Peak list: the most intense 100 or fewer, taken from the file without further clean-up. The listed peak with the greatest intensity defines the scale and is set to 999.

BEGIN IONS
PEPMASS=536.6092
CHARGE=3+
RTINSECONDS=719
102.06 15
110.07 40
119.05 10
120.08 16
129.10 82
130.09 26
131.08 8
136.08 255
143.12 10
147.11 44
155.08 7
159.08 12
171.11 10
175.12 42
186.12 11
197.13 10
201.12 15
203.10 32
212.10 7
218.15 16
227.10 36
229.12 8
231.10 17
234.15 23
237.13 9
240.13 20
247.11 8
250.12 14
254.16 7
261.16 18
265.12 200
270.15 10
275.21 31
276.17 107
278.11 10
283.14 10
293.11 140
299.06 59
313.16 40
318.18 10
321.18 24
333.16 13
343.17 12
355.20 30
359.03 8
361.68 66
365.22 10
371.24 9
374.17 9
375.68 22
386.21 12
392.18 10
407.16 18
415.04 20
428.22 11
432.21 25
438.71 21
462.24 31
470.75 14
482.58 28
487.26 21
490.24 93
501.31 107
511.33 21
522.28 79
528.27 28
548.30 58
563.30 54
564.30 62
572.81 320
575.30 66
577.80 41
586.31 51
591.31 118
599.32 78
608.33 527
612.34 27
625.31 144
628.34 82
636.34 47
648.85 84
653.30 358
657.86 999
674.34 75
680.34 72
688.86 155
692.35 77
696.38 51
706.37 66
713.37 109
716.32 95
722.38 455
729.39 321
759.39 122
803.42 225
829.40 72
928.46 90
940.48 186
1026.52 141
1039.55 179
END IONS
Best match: GREFYPVEEPEKK (0.90)
Chemical formula: C73H110N18O23
Calculated mass: 1606.7991 Da
Error: +4.1 ppm
Explained intensity: 18%
Bond coverage: 8 of 12
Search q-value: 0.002
Precursor neutral mass: 1606.806 Da
Residues the ladder does not order: G1-E3, P10-E11
Peaks accounted for: E immonium 102.06 | F immonium 120.08 | y1-H2O 129.10 | y1-NH3 130.09 | Y immonium 136.08 | y1 147.11 | y2 275.21 | b3 343.17 | b6++ 375.68 | a4 462.24 | b4 490.24 | y4 501.31 | y5-H2O 612.34 | a5 625.31 | b5 653.30 | y6 759.39
Another precursor seems to contribute: YENYVHPSSTIGNK, charge 3, m/z 536.93; its peaks: y2 261.16 | b2 293.11 | y3 318.18 | b3 407.16 | y7 706.37 | y8 803.42 | y9 940.48 | y10 1039.55

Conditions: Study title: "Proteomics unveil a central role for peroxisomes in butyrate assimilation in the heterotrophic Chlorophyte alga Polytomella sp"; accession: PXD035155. The sample material stems from Polytomella sp. SAG 198.80. Digestion enzyme: trypsin. The instrument was Q Exactive HF.